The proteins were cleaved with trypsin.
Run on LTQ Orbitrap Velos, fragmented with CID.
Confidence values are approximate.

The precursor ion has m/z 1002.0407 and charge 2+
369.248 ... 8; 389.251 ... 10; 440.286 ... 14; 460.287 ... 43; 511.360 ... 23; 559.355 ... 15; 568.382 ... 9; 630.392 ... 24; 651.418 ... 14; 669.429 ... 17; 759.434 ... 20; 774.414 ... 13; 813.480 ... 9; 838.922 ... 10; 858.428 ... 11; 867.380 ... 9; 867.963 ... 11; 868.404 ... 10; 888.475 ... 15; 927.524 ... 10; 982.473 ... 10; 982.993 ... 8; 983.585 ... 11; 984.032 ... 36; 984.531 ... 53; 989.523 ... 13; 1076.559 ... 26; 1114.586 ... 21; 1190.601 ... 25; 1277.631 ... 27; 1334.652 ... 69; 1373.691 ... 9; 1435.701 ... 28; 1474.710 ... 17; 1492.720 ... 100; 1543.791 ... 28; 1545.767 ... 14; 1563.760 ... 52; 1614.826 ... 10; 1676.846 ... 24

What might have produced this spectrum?
VKVLAGTGSNSTEEAVALTR
Posterior probability: 99%

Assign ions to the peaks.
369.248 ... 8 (none); 389.251 ... 10 (y3+); 440.286 ... 14 (none); 460.287 ... 43 (y4+); 511.360 ... 23 (b5+); 559.355 ... 15 (y5+); 568.382 ... 9 (b6+); 630.392 ... 24 (y6+); 651.418 ... 14 (b7-H2O+); 669.429 ... 17 (b7+); 759.434 ... 20 (y7+); 774.414 ... 13 (none); 813.480 ... 9 (b9+); 838.922 ... 10 (y17++); 858.428 ... 11 (none); 867.380 ... 9 (none); 867.963 ... 11 (none); 868.404 ... 10 (none); 888.475 ... 15 (y8+); 927.524 ... 10 (b10+); 982.473 ... 10 (none); 982.993 ... 8 (none); 983.585 ... 11 (none); 984.032 ... 36 (none); 984.531 ... 53 (none); 989.523 ... 13 (y9+); 1076.559 ... 26 (y10+); 1114.586 ... 21 (none); 1190.601 ... 25 (y11+); 1277.631 ... 27 (y12+); 1334.652 ... 69 (y13+); 1373.691 ... 9 (b14+); 1435.701 ... 28 (y14+); 1474.710 ... 17 (y15-H2O+); 1492.720 ... 100 (y15+); 1543.791 ... 28 (b16+); 1545.767 ... 14 (none); 1563.760 ... 52 (y16+); 1614.826 ... 10 (b17+); 1676.846 ... 24 (y17+)